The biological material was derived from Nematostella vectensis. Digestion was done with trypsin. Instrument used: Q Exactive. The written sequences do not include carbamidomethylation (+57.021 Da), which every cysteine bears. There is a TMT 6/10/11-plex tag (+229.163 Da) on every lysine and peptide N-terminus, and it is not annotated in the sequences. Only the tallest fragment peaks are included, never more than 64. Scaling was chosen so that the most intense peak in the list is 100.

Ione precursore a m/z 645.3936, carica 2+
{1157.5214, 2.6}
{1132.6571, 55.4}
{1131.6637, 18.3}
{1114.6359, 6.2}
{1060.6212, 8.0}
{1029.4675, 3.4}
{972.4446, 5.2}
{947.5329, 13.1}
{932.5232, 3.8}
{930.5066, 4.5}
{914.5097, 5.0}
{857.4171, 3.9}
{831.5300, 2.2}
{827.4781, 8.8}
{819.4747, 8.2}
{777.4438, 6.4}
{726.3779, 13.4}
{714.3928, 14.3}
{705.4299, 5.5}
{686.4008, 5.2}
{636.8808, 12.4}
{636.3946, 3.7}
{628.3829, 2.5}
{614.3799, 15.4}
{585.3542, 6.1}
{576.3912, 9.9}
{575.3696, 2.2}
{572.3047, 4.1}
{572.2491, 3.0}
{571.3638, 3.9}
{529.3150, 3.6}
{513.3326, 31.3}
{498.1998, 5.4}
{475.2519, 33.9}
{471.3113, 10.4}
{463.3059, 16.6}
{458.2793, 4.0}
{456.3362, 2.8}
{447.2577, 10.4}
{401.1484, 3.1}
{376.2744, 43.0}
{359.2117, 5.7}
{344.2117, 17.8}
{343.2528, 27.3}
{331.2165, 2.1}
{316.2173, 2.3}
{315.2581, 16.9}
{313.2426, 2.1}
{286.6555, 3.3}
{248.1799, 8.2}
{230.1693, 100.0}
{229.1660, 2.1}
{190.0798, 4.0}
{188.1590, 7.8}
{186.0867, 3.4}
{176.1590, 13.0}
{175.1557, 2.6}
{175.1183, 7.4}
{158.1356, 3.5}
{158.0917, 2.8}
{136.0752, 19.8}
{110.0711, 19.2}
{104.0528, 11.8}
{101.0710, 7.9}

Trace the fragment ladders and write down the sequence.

The precursor m/z of 645.3936 at charge 2+ translates to a neutral mass of 1288.773 Da.

Take water plus a proton (19.018) as the start and read the y series from the C-terminus:
y1 376.2744: +357.2566 = K(+229.16)
y2 463.3059: +87.0315 = S
y3 576.3912: +113.0853 = L/I
y4 705.4299: +129.0387 = E
y5 819.4747: +114.0448 = N
y6 947.5329: +128.0582 = Q
The whole peptide (MH+) lies 342.25 above the last y ion, matching L/I with the terminal +229.16

b series from the N-terminal end, starting value H+ (1.007):
b1 343.2528: +342.2455 = L/I with the terminal +229.16
b2 471.3113: +128.0585 = Q
b3 585.3542: +114.0429 = N
b4 714.3928: +129.0386 = E
b5 827.4781: +113.0853 = L/I
b6 914.5097: +87.0316 = S
Whole peptide (MH+, less water) minus the last b ion: 357.26 = K(+229.16)

The spectrum matches IQNEISK, whose calculated mass is 1288.776 Da. The ladders do not distinguish L from I.

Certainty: very strong
Matched peaks: 101.0710 (imm(Q)) | 230.1693 (cleaved tag) | 315.2581 (a1+) | 343.2528 (b1+) | 344.2117 (y4-H2O++) | 376.2744 (y1+) | 463.3059 (y2+) | 471.3113 (b2+) | 576.3912 (y3+) | 585.3542 (b3+) | 636.8808 (precursor-NH3++) | 686.4008 (a4+) | 705.4299 (y4+) | 714.3928 (b4+) | 819.4747 (y5+) | 827.4781 (b5+) | 914.5097 (b6+) | 930.5066 (y6-NH3+) | 947.5329 (y6+)